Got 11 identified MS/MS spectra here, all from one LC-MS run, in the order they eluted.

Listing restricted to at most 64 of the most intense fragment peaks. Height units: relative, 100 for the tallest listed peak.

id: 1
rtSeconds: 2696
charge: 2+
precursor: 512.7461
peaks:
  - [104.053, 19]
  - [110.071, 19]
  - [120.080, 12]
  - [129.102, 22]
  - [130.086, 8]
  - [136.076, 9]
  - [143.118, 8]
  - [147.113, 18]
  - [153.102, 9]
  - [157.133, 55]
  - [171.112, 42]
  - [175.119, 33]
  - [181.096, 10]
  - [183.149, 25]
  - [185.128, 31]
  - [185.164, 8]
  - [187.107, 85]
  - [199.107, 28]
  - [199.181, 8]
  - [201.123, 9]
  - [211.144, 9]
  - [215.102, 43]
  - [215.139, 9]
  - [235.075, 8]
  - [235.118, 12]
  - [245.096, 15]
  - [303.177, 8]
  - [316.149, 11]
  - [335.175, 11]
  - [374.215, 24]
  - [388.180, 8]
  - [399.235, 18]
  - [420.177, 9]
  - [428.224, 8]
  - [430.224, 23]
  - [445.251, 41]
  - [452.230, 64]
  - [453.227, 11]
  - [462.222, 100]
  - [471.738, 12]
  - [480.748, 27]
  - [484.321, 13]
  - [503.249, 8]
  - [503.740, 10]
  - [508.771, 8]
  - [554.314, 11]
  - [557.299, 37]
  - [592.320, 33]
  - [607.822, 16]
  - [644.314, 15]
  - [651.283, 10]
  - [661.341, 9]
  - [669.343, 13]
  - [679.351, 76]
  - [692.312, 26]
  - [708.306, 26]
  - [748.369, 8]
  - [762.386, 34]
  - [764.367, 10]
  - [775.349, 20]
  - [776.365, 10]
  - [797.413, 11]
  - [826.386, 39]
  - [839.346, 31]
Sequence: TPM[Oxidation]SFAGAAR [99%]
Mass error: -3.0 ppm
Explained intensity: 43%
Fragment assignments: 104.053 M immonium, 120.080 F immonium, 171.112 a2, 175.119 y1, 181.096 b2-H2O, 199.107 b2, 374.215 y4, 428.224 y5-NH3, 430.224 y9-CH4SO^2, 445.251 y5, 462.222 y9^2, 480.748 precursor-CH4SO^2, 503.740 precursor-H2O^2, 592.320 y6, 651.283 b6, 661.341 y7-H2O, 679.351 y7, 708.306 b7, 762.386 y8-CH4SO, 826.386 y8

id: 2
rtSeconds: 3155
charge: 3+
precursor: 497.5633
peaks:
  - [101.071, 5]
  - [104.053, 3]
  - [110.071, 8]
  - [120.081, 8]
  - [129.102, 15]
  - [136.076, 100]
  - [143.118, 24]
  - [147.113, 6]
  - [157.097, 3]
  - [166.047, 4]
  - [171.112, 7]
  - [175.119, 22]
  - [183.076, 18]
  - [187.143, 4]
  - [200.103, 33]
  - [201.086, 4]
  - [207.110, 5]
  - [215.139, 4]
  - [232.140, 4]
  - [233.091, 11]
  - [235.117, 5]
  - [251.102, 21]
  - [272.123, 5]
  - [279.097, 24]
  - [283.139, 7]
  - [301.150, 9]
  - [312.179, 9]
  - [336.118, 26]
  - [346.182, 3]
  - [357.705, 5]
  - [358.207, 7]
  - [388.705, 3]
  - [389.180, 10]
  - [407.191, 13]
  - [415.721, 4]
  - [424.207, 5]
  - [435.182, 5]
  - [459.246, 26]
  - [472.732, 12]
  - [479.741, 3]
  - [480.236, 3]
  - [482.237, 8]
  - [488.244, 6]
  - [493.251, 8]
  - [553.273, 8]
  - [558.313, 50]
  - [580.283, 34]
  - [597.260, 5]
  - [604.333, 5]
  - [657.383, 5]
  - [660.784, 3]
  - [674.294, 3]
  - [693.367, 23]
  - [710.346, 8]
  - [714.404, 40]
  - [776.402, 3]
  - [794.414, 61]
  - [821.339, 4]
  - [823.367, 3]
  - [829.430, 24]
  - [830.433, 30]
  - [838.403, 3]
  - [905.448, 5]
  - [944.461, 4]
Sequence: GLM[Oxidation]NDPHLDGSYR [99%]
Mass error: +4.1 ppm
Explained intensity: 25%
Fragment assignments: 104.053 M immonium, 110.071 H immonium, 136.076 Y immonium, 143.118 a2, 171.112 b2, 175.119 y1, 424.207 y7^2, 472.732 y8^2, 482.237 y4, 597.260 y5, 660.784 y11^2, 710.346 y6, 944.461 y8
Probably co-isolated: AQTLSFNGR, charge 2, m/z 497.26; its peaks: 200.103 b2, 232.140 y2, 301.150 b3, 346.182 y3, 493.251 y4, 580.283 y5, 693.367 y6, 794.414 y7

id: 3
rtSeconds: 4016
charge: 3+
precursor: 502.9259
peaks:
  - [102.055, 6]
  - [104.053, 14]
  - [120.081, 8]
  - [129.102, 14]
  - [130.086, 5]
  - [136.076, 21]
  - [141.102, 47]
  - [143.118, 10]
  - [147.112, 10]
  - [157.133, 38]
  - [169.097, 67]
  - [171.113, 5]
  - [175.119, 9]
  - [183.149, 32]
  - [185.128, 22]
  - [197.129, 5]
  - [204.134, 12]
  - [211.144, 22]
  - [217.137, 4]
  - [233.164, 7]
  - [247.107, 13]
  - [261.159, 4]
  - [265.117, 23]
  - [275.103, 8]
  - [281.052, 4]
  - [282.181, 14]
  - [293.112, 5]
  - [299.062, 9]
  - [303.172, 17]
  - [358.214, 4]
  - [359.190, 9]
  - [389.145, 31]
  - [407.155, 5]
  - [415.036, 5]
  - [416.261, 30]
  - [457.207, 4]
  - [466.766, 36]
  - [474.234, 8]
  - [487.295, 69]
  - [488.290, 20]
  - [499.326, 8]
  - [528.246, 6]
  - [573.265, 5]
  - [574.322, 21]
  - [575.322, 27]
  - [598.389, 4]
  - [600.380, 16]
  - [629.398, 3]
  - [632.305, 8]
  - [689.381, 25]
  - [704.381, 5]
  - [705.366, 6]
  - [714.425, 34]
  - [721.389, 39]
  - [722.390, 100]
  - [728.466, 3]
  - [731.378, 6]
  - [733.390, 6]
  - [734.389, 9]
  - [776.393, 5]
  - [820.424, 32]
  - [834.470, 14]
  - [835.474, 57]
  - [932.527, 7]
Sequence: GQKLDYAVC[Carbamidomethyl]LPDK [90%]
Mass error: +0.7 ppm
Explained intensity: 8%
Fragment assignments: 129.102 y1-H2O, 130.086 y1-NH3, 136.076 Y immonium, 147.112 y1, 359.190 y3, 474.234 y8-H2O^2, 632.305 y5, 705.366 b6, 731.378 y6, 776.393 b7
Probably co-isolated: EYNLALGAR, charge 2, m/z 503.77; its peaks: 175.119 y1, 293.112 b2, 407.155 b3, 416.261 y4, 487.295 y5, 600.380 y6, 714.425 y7

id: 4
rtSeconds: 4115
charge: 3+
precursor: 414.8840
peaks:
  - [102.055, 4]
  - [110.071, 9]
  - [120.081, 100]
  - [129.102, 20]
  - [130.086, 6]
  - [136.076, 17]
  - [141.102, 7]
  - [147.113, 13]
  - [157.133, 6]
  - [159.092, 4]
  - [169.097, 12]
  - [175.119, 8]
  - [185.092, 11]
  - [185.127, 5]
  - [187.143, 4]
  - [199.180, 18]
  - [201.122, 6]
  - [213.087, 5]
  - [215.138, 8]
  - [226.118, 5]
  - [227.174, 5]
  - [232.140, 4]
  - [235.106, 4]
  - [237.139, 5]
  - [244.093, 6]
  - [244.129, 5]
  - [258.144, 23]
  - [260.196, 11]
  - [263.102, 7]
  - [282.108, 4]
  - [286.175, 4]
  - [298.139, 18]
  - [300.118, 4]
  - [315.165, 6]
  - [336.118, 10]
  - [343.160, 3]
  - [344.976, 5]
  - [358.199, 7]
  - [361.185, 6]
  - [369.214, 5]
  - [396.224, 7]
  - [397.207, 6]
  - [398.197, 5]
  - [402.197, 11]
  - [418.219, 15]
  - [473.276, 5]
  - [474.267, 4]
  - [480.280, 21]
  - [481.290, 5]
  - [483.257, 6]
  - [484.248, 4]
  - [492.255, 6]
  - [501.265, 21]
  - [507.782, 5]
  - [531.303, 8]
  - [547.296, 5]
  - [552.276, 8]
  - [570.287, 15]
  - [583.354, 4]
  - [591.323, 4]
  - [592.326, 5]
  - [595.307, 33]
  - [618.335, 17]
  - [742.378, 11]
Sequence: DKTGVFDGYIK [99%]
Mass error: +0.8 ppm
Explained intensity: 50%
Fragment assignments: 120.081 F immonium, 129.102 y1-H2O, 130.086 y1-NH3, 136.076 Y immonium, 147.113 y1, 226.118 b2-H2O, 235.106 int. FD-CO, 244.129 b2, 258.144 int. TGV, 260.196 y2, 263.102 int. FD, 336.118 int. DGY, 402.197 b4, 480.280 y4, 483.257 b5-H2O, 501.265 b5, 595.307 y5, 742.378 y6
Probably co-isolated: DPSLGWR, charge 2, m/z 415.71; its peaks: 175.119 y1, 213.087 b2, 300.118 b3, 418.219 y3, 531.303 y4, 618.335 y5

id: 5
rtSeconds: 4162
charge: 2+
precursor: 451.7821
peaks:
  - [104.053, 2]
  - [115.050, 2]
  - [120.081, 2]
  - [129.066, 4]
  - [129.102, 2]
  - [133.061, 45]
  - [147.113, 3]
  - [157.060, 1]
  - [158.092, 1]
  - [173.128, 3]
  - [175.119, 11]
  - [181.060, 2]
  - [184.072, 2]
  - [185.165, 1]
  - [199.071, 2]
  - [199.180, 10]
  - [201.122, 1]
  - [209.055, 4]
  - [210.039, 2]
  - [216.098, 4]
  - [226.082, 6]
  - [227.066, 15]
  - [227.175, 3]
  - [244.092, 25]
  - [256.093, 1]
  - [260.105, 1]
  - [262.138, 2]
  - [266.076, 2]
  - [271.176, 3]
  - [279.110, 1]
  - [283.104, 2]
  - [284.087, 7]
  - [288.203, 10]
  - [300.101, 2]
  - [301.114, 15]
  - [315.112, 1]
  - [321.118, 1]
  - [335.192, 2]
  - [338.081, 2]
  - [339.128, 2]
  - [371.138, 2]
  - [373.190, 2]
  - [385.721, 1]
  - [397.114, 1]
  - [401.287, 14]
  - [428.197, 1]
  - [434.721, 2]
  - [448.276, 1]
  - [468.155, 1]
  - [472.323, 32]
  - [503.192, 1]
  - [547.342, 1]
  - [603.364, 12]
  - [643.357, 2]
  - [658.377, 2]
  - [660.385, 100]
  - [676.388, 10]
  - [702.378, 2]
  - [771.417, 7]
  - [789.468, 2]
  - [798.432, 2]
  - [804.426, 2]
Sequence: LIEVLSTK [90%]
Mass error: +1.3 ppm
Explained intensity: 9%
Fragment assignments: 129.102 y1-H2O, 147.113 y1, 199.180 a2, 227.175 b2, 335.192 y3, 448.276 y4, 547.342 y5, 658.377 y6-H2O, 676.388 y6, 789.468 y7
Probably co-isolated: DQGMAILR, charge 2, m/z 452.24; its peaks: 175.119 y1, 244.092 b2, 288.203 y2, 301.114 b3, 401.287 y3, 472.323 y4, 503.192 b5, 603.364 y5, 660.385 y6

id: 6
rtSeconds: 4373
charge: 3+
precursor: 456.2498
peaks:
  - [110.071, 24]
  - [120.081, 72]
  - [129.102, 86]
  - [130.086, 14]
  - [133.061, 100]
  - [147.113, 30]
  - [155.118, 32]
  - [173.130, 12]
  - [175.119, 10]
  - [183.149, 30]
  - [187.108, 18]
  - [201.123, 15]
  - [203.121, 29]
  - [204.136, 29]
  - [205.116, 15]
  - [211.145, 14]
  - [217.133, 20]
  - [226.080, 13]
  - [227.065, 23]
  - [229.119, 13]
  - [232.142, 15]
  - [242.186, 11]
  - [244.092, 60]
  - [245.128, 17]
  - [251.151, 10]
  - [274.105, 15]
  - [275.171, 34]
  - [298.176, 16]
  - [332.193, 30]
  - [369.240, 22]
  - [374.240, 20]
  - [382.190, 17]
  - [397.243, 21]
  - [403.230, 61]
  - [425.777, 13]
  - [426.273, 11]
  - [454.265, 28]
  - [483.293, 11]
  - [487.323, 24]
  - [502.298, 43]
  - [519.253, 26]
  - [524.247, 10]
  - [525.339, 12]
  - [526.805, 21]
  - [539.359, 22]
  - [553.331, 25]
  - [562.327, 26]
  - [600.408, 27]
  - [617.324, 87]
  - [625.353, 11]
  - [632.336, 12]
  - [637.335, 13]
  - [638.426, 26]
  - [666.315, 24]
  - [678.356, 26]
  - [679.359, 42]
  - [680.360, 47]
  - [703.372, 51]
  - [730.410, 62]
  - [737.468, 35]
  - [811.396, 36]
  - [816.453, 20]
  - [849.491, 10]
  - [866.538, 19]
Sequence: DQASDIHILVAGK [99%]
Mass error: +1.7 ppm
Explained intensity: 31%
Fragment assignments: 110.071 H immonium, 129.102 y1-H2O, 130.086 y1-NH3, 147.113 y1, 187.108 y2-NH3, 204.136 y2, 226.080 b2-H2O, 227.065 b2-NH3, 244.092 b2, 274.105 int. ASD, 275.171 y3, 369.240 y7^2, 374.240 y4, 425.777 y8^2, 483.293 y9^2, 487.323 y5, 526.805 y10^2, 562.327 y11^2, 600.408 y6, 737.468 y7
Probably co-isolated: IKPSLVLDVAGQK, charge 3, m/z 456.61; its peaks: 242.186 b2, 332.193 y3, 403.230 y4, 426.273 b4, 502.298 y5, 539.359 b5, 617.324 y6, 638.426 b6, 730.410 y7, 866.538 b8

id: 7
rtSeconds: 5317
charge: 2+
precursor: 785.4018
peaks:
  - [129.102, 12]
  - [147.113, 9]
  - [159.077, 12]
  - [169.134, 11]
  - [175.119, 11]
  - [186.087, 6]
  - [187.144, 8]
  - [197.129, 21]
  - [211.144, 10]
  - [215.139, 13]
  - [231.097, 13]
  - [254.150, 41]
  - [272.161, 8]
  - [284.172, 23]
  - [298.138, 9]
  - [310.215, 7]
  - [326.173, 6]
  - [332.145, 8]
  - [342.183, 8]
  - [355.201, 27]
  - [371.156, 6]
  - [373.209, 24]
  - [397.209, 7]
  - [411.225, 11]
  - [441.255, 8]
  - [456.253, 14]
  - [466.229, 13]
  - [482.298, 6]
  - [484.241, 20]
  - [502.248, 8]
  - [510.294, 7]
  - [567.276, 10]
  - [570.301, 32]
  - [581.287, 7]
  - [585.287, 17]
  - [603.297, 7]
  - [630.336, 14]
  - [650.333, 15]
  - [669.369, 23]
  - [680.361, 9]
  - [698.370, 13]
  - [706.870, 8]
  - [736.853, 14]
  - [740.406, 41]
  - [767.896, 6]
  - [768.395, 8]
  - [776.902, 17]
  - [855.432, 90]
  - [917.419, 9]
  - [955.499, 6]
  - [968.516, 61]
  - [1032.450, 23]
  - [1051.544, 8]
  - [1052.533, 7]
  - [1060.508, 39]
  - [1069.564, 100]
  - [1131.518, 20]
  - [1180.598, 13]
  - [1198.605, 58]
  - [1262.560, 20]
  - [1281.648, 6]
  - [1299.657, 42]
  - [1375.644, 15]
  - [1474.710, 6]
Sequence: VPAELPQEVETAMR [90%]
Mass error: +1.4 ppm
Explained intensity: 9%
Fragment assignments: 169.134 a2, 175.119 y1, 197.129 b2, 397.209 b4, 482.298 a5, 510.294 b5, 1060.508 y9
Probably co-isolated: VPLMVDANQQWDR, charge 2, m/z 786.38; its peaks: 310.215 b3, 441.255 b4, 917.419 y7, 1032.450 y8, 1131.518 y9, 1262.560 y10, 1375.644 y11

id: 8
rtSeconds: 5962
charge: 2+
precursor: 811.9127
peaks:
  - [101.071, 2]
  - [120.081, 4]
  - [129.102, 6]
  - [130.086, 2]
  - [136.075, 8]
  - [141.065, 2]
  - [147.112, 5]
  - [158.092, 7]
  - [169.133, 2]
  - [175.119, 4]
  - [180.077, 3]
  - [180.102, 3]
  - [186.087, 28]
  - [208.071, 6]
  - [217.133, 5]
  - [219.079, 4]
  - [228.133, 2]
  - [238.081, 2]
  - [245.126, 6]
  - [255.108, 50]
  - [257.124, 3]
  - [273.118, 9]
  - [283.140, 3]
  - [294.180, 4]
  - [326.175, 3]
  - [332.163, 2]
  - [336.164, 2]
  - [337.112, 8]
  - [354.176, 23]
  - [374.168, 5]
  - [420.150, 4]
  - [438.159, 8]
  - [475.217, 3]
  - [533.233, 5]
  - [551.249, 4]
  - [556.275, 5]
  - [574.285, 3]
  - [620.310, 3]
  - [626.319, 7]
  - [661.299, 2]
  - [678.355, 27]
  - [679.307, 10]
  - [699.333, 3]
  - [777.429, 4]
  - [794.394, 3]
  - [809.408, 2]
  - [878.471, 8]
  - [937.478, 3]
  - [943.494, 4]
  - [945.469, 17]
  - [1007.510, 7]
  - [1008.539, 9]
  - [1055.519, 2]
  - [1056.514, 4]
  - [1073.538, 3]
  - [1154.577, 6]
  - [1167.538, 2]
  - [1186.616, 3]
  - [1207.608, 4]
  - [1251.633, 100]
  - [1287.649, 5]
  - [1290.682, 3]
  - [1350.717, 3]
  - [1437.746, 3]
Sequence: NASVPFETVPSAFTR [99%]
Mass error: +0.5 ppm
Explained intensity: 66%
Fragment assignments: 120.081 F immonium, 158.092 a2, 175.119 y1, 186.087 b2, 245.126 a3, 255.108 b3-H2O, 273.118 b3, 354.176 b4-H2O, 374.168 int. PFE, 475.217 int. PFET, 574.285 int. PFETV, 626.319 y11^2, 678.355 y6, 777.429 y7, 878.471 y8, 945.469 b9, 1007.510 y9, 1154.577 y10, 1251.633 y11, 1350.717 y12, 1437.746 y13

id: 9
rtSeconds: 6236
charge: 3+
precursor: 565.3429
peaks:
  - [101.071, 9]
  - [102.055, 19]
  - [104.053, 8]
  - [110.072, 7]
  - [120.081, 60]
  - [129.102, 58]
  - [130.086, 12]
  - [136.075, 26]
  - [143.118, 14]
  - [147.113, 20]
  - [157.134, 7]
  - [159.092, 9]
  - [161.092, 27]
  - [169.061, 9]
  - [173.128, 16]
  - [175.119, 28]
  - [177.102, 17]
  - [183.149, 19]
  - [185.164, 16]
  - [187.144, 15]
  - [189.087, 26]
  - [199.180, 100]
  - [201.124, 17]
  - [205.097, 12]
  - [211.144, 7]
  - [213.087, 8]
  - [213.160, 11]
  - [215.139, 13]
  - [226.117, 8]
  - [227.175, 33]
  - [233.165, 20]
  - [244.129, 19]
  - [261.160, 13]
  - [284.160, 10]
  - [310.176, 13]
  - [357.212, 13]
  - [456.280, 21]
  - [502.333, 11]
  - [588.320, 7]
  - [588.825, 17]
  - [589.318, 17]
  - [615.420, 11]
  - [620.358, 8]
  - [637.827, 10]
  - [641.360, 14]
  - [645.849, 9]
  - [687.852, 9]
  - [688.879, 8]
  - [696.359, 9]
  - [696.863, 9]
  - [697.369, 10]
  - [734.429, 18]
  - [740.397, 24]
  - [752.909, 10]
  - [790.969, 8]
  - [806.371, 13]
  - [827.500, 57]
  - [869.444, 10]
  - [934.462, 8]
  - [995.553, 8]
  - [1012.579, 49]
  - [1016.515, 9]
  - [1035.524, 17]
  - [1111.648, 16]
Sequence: LILDKVGQPDLLTIR [99%]
Mass error: -4.1 ppm
Explained intensity: 34%
Fragment assignments: 101.071 Q immonium, 175.119 y1, 199.180 a2, 227.175 b2, 357.212 y6-NH3^2, 456.280 int. LDKV, 502.333 y4, 615.420 y5, 734.429 y13^2, 790.969 y14^2, 827.500 y7, 995.553 y9-NH3, 1012.579 y9, 1111.648 y10

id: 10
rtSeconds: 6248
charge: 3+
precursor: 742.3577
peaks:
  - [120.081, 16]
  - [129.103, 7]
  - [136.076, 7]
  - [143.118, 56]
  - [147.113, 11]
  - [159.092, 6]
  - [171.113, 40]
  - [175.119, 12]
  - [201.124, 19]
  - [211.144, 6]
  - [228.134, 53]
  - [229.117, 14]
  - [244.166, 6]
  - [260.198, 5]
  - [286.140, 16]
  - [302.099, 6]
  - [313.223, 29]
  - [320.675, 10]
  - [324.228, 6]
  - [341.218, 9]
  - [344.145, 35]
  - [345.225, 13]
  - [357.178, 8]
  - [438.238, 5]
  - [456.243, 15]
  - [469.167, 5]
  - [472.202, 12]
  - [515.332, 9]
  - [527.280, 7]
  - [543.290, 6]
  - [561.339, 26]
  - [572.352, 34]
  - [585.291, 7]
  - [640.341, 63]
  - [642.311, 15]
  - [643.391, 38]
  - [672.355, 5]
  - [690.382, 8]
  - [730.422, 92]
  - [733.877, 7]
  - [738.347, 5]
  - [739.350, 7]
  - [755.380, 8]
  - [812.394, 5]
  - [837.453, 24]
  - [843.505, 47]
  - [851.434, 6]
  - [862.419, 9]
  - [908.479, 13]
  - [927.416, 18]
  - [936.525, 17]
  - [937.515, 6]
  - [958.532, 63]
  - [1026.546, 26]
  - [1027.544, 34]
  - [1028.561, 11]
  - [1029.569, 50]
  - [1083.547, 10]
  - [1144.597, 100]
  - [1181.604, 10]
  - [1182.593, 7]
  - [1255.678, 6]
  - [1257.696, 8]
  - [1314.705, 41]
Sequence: LPLIDGQGNFGSVDGDPPAAER [90%]
Mass error: -11.1 ppm
Explained intensity: 14%
Fragment assignments: 120.081 F immonium, 175.119 y1, 211.144 b2, 320.675 y6^2, 324.228 b3, 543.290 y5, 640.341 y6, 738.347 y7-NH3, 812.394 y8, 908.479 b9, 927.416 y9, 1181.604 b12-H2O, 1182.593 b12-NH3
Probably co-isolated: AVGLDADLSAGGLGLR, charge 2, m/z 742.91; its peaks: 171.113 b2, 228.134 b3, 341.218 b4, 345.225 y3, 456.243 b5, 515.332 y5, 527.280 b6, 572.352 y6, 642.311 b7, 643.391 y7, 730.422 y8, 843.505 y9, 958.532 y10, 1029.569 y11, 1144.597 y12, 1314.705 y14

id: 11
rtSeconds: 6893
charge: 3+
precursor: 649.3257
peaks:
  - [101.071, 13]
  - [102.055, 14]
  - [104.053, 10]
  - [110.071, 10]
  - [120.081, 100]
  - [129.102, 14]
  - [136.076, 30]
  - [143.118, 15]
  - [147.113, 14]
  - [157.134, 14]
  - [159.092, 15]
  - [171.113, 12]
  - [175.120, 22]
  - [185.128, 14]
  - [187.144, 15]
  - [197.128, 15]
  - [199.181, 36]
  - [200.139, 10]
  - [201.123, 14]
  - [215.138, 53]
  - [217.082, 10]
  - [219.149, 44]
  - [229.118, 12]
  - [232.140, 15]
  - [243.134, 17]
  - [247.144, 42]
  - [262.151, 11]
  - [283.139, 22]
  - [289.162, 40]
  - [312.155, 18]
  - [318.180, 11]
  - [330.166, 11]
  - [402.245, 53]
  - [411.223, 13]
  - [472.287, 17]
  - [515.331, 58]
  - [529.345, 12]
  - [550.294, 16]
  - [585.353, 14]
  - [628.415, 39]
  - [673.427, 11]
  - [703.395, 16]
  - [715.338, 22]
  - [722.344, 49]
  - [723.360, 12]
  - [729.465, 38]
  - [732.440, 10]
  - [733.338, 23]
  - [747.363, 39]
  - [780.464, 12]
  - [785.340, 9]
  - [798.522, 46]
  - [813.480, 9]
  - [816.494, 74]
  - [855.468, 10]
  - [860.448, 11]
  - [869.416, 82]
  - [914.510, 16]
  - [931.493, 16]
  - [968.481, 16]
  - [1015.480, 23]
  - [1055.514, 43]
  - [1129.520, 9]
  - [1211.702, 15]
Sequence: MGATDALNLQAIGLEADSR [90%]
Mass error: -1.1 ppm
Explained intensity: 16%
Fragment assignments: 101.071 Q immonium, 102.055 E immonium, 104.053 M immonium, 175.120 y1, 262.151 y2, 747.363 y7, 860.448 y8, 869.416 b9-H2O, 931.493 y9, 1015.480 b10
Probably co-isolated: FVAEGGTAPANLSTLIIGGR, charge 3, m/z 648.69; its peaks: 232.140 y2, 247.144 b2, 289.162 y3, 318.180 b3, 402.245 y4, 515.331 y5, 628.415 y6, 729.465 y7, 816.494 y8

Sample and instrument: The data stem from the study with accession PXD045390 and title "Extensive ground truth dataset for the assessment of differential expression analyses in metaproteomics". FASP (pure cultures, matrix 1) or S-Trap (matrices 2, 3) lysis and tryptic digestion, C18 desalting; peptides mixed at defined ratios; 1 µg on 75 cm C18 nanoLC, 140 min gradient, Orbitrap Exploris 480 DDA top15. Cleavage enzyme: trypsin. Instrument used: Orbitrap Exploris 480. Fragmentation used: HCD.